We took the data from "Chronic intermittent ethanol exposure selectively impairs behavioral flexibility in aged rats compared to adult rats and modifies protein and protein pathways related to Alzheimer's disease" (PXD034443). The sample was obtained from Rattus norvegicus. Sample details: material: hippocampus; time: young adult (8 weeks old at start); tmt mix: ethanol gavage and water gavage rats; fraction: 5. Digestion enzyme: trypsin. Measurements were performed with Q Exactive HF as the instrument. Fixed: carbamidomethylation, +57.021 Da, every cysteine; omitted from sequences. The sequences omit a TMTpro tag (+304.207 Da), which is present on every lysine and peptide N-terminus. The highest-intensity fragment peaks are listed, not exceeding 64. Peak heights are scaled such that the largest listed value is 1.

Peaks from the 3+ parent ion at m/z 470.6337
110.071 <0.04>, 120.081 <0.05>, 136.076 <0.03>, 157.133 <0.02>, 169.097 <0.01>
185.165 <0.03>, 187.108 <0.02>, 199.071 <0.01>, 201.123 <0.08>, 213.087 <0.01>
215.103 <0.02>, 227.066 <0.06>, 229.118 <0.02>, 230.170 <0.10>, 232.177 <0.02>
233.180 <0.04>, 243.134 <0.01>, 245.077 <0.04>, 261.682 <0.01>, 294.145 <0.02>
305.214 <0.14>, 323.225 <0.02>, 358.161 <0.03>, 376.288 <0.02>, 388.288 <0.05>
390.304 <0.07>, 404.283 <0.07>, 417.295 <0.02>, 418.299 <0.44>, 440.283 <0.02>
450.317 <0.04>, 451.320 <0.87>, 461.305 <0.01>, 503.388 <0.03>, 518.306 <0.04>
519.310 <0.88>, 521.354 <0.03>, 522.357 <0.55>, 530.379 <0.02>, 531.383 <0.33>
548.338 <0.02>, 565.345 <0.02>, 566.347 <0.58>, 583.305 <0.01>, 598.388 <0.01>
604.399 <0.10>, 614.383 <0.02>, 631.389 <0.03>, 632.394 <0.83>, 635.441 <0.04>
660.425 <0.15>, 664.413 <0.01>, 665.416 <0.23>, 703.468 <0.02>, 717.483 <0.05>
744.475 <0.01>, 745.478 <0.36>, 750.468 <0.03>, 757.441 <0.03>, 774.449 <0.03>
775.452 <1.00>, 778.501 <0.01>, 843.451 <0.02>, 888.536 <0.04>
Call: LIEDLAK - 90%
Modifications: only the fixed ones
Molecular formula: C52[13C]14H114N10[15N]4O18
Error: +0.4 ppm
Explained intensity: 50%
Bonds covered: 6 of 6
Stretches of unproven order: none
Ions assigned:
y1 +K	451.32
y2 +A	522.36
y2(2+)	261.68
y3 +L	635.44
y4 +D	750.47
b1 +L	418.30
b2 +I	531.38
b3 +E	660.43
b4 +D	775.45
b5 +L	888.54
b4-H2O	757.44
a1	390.30
a2	503.39
int. DL-CO	201.12
int. ED-H2O	227.07
int. DL	229.12
int. IE	243.13
int. ED	245.08
int. IED	358.16
tag ion	305.21
Probably mixed in: VDILVDK (3+, m/z 470.63): b2 519.31, y2 566.35, b3 632.39, y3 665.42, b4 745.48, y4 778.50